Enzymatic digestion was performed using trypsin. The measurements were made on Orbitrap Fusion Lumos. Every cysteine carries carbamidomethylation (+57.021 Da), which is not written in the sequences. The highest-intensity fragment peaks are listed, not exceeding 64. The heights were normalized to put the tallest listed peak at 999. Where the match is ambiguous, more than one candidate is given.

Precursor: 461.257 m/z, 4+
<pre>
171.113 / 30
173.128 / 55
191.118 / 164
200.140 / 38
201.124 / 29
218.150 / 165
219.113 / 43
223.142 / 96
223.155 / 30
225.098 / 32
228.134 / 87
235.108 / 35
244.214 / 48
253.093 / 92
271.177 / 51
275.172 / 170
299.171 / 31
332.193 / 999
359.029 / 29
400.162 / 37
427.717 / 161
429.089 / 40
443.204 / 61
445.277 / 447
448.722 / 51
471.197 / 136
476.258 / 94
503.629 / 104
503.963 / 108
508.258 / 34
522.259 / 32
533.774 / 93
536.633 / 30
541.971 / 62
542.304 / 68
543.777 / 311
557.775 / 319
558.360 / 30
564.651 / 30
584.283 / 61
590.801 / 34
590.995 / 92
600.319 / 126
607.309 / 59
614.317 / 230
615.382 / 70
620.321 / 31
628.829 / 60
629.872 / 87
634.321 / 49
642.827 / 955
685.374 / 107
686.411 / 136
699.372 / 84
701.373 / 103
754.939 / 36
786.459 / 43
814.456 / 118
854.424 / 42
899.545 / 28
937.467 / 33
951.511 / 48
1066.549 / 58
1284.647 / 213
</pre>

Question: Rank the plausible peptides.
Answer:
1. AFDHINRPYLGILGGAK (99%)

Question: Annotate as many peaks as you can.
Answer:
332.193 → y(4)
642.827 → b(11)++
445.277 → y(5)
557.775 → b(9)++
614.317 → b(10)++
1284.647 → b(11)
275.172 → y(3)
218.150 → y(2)
191.118 → a(2)
427.717 → b(7)++
686.411 → y(13)++
471.197 → b(4)
503.963 → y(14)+++ isotope
503.629 → y(14)+++
223.142 → y(5)++
253.093 → internal DH
590.995 → y(16)+++
228.134 → internal IN
629.872 → y(12)++
699.372 → b(12)++
615.382 → y(7)
542.304 → y(15)+++ isotope
541.971 → y(15)+++
443.204 → a(4)
584.283 → b(5)
634.321 → b(11)-NH3++
219.113 → b(2)
854.424 → b(7)
200.140 → y(2)-H2O
400.162 → internal FDH
754.939 → y(14)++
225.098 → internal DH-CO
299.171 → internal LGGA
558.360 → y(6)
171.113 → internal LG
201.124 → y(2)-NH3

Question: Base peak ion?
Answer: m/z 332.193 = y(4); the last 4 residues (GGAK), charge 1+.

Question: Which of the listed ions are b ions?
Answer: b2, b4, b5, b7, b9, b10, b11 and b12.

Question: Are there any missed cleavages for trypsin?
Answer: No missed sites.